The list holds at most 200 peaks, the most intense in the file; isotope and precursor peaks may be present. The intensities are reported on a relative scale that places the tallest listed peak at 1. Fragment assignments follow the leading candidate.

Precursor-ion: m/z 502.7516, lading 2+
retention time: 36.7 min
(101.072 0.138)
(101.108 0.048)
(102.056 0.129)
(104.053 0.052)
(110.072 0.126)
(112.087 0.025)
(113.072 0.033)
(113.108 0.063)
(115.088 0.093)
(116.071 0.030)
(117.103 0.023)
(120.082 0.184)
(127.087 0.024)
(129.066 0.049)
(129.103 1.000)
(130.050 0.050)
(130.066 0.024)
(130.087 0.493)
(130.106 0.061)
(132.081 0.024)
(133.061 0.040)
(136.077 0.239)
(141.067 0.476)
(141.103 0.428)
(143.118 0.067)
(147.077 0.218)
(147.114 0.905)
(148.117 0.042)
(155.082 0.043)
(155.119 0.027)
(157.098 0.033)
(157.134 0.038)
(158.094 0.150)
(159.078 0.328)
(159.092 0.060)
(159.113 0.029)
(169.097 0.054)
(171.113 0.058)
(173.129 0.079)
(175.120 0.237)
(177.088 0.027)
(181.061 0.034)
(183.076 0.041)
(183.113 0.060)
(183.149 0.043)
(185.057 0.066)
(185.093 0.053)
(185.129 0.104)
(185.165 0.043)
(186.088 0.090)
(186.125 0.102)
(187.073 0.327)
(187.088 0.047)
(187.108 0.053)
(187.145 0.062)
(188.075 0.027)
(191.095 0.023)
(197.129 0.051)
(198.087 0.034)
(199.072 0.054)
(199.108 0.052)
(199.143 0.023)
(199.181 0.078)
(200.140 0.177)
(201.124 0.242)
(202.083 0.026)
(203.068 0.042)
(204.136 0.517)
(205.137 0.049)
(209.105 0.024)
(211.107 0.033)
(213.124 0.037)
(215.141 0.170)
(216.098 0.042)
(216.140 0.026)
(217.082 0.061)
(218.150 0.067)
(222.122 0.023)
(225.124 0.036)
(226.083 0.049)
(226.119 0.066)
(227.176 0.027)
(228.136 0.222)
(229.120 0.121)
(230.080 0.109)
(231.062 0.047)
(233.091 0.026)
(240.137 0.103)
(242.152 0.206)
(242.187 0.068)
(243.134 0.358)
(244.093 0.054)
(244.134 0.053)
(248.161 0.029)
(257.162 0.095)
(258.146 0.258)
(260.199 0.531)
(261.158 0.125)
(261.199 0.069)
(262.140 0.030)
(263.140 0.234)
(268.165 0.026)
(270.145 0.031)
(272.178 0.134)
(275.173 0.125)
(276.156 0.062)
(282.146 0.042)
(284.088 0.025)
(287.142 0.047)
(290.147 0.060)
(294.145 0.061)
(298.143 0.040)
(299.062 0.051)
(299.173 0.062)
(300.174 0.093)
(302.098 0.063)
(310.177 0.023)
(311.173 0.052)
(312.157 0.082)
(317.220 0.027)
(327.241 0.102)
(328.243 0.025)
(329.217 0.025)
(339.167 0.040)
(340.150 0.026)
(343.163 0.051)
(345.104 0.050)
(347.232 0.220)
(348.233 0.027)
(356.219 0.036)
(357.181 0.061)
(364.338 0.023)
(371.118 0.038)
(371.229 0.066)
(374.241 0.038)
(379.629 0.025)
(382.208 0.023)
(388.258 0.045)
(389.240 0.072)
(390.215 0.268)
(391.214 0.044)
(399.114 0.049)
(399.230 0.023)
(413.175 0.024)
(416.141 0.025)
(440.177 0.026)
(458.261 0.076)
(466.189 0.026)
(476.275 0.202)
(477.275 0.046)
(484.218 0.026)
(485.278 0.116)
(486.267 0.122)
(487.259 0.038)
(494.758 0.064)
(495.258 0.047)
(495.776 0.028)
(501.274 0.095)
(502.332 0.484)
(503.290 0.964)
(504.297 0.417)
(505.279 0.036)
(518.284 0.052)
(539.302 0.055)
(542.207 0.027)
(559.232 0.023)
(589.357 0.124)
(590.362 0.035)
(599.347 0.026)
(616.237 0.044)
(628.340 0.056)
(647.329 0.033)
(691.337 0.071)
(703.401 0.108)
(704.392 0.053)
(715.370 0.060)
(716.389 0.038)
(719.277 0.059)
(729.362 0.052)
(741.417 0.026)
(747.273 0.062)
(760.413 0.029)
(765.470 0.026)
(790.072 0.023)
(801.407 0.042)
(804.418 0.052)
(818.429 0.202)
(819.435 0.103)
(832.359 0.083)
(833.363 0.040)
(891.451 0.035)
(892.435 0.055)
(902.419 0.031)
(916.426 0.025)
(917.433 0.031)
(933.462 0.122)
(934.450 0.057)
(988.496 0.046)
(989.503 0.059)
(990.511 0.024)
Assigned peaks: y1 at 147.11; y2 at 260.20; y3 at 347.23; y4 at 476.28; y5 at 589.36; y6 at 703.40; y7 at 818.43; y8 at 933.46; b2 at 187.07; b3 at 302.10; b4 at 416.14; y1-H2O at 129.10; y1-NH3 at 130.09; y2-H2O at 242.19; y3-H2O at 329.22; y4-H2O at 458.26; y7-NH3 at 801.41; y8-NH3 at 916.43; b3-H2O at 284.09; b4-NH3 at 399.11; a2 at 159.08; internal-NIE-H2O at 339.17; internal-DNI at 343.16; internal-DDN at 345.10; internal-NIE at 357.18; imm. K at 101.11; imm. E at 102.06; y1 13C at 148.12; y2 13C at 261.20; y3 13C at 348.23; y4 13C at 477.28; y5 13C at 590.36; y7 13C at 819.44
Candidates:
1. ADDNIESIK (99%)
Error: +6.4 ppm
Intensity explained: 29%
Bonds covered: 8 of 8
Source protein: Uridylate kinase (URA6, Q59KZ3)
Species: Candida albicans

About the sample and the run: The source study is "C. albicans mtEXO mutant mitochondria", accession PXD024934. The material is from Candida albicans. Recorded for this sample: material: isolated mitochondria; extract: FASP trypsin digest. Cleaved with trypsin. The spectra come from LTQ Orbitrap Elite, and fragmentation was by HCD.